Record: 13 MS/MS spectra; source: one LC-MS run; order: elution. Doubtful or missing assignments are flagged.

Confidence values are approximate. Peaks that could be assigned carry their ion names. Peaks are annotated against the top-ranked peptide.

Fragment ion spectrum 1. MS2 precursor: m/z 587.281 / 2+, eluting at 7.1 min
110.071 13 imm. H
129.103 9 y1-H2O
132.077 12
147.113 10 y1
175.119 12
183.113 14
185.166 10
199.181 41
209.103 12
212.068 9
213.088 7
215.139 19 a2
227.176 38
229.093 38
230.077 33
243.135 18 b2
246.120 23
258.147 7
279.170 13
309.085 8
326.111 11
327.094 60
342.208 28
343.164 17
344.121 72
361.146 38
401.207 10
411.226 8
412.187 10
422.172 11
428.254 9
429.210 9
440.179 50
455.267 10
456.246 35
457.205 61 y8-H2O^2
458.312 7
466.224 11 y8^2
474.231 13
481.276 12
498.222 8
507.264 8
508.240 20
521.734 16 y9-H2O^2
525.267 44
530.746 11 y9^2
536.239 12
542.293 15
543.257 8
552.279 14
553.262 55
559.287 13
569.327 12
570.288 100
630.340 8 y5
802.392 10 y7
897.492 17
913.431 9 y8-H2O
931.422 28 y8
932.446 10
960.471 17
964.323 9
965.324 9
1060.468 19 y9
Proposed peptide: IEEGDHQFAK
P(correct): 0.98
Mods: none
Formula: C51H76N14O18
Protein match: Putative redox protein (SAMN02745219_00379, A0A1M6BCE9)
Observed mass: 1172.547 Da

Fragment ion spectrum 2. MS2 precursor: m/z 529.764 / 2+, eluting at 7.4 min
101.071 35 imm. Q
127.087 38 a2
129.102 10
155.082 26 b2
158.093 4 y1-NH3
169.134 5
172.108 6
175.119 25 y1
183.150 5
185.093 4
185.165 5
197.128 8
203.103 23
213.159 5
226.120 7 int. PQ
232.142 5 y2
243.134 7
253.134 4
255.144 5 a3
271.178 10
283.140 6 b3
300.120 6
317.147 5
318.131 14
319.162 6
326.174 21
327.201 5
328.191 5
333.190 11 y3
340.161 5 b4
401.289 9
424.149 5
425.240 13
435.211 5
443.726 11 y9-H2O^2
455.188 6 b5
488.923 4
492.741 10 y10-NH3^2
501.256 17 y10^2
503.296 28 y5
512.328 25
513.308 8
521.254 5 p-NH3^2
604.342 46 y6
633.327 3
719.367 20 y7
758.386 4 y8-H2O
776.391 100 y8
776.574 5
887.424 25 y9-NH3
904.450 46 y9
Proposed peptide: GPQGDTGLTGR
P(correct): 0.99
Mods: none
Formula: C42H71N15O17
Observed mass: 1057.513 Da

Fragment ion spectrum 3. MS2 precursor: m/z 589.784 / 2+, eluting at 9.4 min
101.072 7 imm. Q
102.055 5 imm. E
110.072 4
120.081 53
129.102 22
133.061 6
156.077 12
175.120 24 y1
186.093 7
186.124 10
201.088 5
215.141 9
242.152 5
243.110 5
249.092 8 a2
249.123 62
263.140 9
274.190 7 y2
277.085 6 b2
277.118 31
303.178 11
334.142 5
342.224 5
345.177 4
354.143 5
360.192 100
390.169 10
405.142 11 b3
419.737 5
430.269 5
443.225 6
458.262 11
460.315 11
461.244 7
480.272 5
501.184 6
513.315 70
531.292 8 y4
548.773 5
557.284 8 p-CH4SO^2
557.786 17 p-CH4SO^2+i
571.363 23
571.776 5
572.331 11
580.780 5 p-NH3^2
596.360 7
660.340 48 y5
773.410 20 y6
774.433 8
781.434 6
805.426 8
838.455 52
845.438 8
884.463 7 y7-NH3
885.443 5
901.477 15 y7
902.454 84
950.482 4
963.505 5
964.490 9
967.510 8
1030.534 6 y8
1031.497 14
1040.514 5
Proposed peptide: M(+15.99)EQIEQEVR isolated at M+1
P(correct): 0.99
Mods: oxidation on M1
Formula: C47H80N14O19S
Protein match: Gamma-glutamyl phosphate reductase (proA, A0A1M6FHS5)
Observed mass: 1177.553 Da (M+1 peak)

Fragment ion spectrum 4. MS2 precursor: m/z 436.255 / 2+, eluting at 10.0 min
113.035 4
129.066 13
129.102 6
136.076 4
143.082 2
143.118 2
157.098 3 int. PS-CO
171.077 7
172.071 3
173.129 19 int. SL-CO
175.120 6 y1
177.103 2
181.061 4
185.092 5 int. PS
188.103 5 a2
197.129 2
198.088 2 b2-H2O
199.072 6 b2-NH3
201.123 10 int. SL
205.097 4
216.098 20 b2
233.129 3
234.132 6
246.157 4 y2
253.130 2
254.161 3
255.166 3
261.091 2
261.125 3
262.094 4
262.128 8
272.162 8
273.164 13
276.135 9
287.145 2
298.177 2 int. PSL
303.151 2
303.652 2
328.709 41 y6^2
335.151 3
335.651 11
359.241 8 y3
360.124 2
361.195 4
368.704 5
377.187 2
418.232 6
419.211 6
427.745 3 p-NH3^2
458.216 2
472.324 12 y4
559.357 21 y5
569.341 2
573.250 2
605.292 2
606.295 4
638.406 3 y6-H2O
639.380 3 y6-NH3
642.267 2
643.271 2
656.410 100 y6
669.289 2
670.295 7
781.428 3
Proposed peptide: TNPSLIAR
P(correct): 0.99
Mods: none
Formula: C37H66N12O12
Observed mass: 870.495 Da

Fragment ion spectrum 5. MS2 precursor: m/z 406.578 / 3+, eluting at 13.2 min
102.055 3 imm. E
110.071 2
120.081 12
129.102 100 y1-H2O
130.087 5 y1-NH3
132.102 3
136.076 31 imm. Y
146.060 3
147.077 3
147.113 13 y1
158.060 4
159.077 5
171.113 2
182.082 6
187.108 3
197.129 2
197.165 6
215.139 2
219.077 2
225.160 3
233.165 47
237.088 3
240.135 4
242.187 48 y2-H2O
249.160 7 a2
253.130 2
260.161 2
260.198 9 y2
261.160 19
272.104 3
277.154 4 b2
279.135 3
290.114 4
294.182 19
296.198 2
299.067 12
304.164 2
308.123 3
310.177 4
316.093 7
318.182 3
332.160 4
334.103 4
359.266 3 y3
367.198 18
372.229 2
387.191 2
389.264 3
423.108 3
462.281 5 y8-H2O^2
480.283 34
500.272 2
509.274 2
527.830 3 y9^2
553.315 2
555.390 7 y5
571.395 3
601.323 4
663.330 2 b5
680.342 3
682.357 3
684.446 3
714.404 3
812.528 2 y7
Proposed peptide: YLEKEPVVLK
P(correct): 0.95
Mods: none
Formula: C58H96N12O16
Observed mass: 1216.712 Da

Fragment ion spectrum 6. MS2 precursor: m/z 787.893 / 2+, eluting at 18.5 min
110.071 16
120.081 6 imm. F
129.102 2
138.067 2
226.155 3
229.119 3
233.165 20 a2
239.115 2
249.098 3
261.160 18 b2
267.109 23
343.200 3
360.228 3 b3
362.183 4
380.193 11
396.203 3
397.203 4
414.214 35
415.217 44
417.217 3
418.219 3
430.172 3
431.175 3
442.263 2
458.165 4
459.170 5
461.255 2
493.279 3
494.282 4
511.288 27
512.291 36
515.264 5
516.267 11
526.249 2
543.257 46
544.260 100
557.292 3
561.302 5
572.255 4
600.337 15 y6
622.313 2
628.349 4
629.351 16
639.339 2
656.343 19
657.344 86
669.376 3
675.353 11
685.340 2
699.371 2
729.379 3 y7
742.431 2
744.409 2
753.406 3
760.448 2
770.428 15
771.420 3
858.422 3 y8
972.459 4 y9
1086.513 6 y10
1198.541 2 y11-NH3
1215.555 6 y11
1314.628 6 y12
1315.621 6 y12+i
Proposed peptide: FIVENNEEPKVDAA
P(correct): 0.90
Mods: none
Formula: C69H107N17O25
Protein match: Adenylylsulfate reductase subunit A (SAMN02745219_03058, A0A1M6L506)
Observed mass: 1573.771 Da

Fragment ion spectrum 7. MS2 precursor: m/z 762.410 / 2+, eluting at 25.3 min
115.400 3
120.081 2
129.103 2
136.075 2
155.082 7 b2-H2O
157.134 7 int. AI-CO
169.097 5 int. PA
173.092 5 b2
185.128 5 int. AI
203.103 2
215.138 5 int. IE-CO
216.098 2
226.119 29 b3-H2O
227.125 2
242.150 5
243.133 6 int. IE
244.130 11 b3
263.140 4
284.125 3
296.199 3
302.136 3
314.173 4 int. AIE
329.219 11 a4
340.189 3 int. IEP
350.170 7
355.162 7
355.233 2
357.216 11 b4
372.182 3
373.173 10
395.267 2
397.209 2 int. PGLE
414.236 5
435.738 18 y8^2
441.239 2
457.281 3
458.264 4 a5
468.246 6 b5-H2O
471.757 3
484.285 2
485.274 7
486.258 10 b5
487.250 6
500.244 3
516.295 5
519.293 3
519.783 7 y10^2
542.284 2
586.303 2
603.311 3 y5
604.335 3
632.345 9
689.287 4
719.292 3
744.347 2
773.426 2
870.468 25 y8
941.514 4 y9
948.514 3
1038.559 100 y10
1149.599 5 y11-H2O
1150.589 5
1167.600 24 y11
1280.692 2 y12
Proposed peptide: ATAIEPAPGLEELGR
P(correct): 0.99
Mods: none
Formula: C66H110N18O23
Observed mass: 1522.805 Da

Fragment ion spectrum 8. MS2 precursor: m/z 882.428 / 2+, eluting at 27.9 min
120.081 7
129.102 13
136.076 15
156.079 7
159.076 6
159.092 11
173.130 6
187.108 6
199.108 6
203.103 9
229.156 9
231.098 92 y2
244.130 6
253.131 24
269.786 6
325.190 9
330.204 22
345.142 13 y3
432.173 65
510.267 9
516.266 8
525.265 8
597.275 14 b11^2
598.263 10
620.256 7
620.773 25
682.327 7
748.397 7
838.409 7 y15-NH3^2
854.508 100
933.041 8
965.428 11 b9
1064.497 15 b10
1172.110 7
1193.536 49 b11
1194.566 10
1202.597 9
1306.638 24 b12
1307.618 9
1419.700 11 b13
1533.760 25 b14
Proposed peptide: AGDIIHDQDVEILNPD
P(correct): 0.90
Mods: none
Formula: C75H118N20O29
Observed mass: 1762.841 Da

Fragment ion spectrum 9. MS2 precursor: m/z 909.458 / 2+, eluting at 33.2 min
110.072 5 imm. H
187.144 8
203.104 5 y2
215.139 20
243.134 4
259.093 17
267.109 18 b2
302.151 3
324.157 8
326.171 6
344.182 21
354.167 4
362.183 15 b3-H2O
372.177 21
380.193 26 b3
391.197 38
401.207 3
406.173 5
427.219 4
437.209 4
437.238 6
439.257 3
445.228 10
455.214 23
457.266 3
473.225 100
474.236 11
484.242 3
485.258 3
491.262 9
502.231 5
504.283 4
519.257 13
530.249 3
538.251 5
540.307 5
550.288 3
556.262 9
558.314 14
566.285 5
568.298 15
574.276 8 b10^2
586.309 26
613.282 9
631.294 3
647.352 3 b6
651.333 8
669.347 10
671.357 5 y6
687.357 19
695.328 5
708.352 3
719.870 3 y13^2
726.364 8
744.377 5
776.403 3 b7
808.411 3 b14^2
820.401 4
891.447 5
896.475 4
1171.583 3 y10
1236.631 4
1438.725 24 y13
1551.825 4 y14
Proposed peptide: HEIPAVEELEKGPWPS
P(correct): 0.65
Observed mass: 1816.901 Da

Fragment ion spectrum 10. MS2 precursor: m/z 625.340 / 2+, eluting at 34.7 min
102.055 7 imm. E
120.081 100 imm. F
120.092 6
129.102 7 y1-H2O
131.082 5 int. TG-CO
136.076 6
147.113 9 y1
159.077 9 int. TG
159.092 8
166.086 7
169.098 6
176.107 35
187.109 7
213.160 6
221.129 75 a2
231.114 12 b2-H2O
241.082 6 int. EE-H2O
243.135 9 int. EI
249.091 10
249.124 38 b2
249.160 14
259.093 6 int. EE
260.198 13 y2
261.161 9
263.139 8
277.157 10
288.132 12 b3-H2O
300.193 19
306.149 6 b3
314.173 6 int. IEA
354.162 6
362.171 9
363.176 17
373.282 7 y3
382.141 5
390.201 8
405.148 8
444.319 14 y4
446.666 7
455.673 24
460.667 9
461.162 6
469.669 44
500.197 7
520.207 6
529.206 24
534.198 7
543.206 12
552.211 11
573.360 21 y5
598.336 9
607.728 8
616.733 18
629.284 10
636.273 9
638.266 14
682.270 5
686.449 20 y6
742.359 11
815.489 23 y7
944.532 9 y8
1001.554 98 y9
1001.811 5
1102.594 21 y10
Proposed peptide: FTGEEIEAILK
P(correct): 0.99
Mods: none
Formula: C57H92N12O19
Observed mass: 1248.665 Da

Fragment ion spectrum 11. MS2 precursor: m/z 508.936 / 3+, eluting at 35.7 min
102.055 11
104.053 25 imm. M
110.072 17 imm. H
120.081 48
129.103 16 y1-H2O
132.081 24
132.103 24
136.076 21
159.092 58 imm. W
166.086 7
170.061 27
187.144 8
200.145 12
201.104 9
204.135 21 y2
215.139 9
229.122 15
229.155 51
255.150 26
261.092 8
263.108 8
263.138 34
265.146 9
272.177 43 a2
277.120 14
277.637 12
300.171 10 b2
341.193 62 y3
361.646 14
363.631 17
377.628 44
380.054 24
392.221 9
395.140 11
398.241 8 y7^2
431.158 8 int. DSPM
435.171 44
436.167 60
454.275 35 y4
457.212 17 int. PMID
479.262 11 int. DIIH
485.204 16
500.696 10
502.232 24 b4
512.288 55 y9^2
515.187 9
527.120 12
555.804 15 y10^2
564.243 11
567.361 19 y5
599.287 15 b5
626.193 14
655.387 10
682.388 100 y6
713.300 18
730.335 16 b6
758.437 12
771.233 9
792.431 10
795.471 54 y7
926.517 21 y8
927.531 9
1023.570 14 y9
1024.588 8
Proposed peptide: WLDSPMIDIIHGK
P(correct): 0.99
Mods: none
Formula: C70H109N17O19S
Protein match: Succinate dehydrogenase / fumarate reductase flavoprotein subunit (SAMN02745218_02776, A0A1M5DB92)
Observed mass: 1523.786 Da

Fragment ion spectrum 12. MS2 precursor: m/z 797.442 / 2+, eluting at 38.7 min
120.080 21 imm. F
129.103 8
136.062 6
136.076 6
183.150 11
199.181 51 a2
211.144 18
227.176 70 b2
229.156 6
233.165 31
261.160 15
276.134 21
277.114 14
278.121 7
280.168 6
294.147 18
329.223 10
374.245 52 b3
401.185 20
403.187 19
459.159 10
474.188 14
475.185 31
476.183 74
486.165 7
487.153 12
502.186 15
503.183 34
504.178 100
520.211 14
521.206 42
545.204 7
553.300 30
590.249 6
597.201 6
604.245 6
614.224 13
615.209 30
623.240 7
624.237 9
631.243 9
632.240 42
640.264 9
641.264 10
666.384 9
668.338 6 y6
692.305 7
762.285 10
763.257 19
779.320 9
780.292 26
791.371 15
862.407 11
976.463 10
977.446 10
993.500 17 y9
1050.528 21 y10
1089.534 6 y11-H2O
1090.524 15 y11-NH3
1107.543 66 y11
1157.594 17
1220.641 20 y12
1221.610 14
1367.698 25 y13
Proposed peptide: IIFIGGPIDDHVANL
P(correct): 0.90
Mods: none
Formula: C74H116N18O21
Observed mass: 1592.869 Da

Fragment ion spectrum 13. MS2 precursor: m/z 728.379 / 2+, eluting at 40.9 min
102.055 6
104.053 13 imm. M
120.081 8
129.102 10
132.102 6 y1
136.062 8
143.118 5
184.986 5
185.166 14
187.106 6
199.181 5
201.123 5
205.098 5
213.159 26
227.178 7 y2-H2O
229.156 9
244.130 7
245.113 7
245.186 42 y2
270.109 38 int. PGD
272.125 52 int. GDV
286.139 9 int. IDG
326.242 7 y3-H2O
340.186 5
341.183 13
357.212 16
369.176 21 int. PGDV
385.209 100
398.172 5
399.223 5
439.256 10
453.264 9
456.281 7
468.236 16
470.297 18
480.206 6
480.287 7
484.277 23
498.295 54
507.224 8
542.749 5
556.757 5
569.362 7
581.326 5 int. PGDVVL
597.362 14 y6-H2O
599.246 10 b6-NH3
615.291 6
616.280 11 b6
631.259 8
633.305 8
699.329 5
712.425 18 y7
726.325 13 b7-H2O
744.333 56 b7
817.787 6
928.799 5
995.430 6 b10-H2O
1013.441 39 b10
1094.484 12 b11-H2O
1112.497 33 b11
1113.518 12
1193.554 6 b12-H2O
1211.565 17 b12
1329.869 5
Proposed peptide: QAIDGMQPGDVVLL
P(correct): 0.90
Mods: none
Formula: C63H106N16O21S
Protein match: Phosphoglycerate kinase (pgk, A0A1M6C497)
Observed mass: 1454.743 Da

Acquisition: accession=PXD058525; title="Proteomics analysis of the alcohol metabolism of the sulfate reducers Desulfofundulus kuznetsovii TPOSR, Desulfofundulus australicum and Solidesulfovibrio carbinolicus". Recorded for this sample: organism: Desulfofundulus kuznetsovii; strain: TPOSR; material: cells; genotype: wild type; treatment: electron donor: butanol; dose: 5 mM; medium: sulfate basal medium with cobalt and vitamin B12; time: mid-exponential phase; setting: 55 °C. The proteins had been digested by trypsin. MS instrument: Orbitrap Exploris 480 | fragmentation: HCD.